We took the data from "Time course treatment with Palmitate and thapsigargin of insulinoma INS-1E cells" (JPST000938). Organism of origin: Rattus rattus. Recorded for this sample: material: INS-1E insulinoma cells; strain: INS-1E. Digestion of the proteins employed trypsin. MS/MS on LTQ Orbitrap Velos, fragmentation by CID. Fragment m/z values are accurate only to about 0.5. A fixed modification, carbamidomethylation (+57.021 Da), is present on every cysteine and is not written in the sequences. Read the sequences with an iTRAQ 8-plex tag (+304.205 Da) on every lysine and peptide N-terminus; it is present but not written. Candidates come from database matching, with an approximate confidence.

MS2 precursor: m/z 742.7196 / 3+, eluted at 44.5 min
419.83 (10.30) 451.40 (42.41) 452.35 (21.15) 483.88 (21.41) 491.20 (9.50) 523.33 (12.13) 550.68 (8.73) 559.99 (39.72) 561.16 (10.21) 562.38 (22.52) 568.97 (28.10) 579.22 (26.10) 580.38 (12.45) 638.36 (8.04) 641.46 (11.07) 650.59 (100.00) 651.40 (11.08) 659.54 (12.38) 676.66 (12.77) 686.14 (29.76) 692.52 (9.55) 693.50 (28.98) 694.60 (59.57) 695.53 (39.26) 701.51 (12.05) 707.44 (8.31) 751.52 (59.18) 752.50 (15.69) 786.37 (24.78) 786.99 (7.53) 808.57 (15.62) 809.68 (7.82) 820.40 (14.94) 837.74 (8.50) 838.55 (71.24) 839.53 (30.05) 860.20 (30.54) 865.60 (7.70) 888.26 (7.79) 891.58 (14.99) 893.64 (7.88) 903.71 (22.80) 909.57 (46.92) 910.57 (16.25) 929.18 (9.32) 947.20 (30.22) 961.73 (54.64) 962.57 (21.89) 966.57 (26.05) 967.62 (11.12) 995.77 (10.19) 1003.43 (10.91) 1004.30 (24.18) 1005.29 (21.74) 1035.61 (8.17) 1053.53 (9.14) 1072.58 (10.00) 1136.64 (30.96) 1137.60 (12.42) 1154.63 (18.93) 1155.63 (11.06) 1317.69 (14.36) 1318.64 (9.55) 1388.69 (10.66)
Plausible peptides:
#1 FAGIDGTSTYASGDQK (very high, 99%)
PTMs: only the fixed ones
Elemental formula: C83[13C]14H152N24[15N]2O33
Calculated mass: 2225.1426 Da
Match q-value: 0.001
Source protein: Transforming growth factor beta-2 proprotein (Tgfb2, Q07257)
Position in protein: 278-293
Fragment assignments: y1 451.40; y3 694.60; y4 751.52; y5 838.55; y5^2 419.83; y6 909.57; y7 1072.58; y15^2 888.26; b2 523.33; b4 693.50; b5 808.57; b6 865.60; b7 966.57; b8 1053.53; b9 1154.63; b10 1317.69; b10^2 659.54; b11 1388.69; y6-H2O 891.58; b8-H2O 1035.61; b9-H2O 1136.64; b9-H2O^2 568.97; b10-H2O^2 650.59; b11-H2O^2 686.14; b3-H2O or y2-NH3 562.38; y4 isotope 752.50; b5 isotope 809.68; y5 isotope 839.53; y6 isotope 910.57; b7 isotope 967.62; b9-H2O isotope 1137.60; b9 isotope 1155.63; b10 isotope 1318.64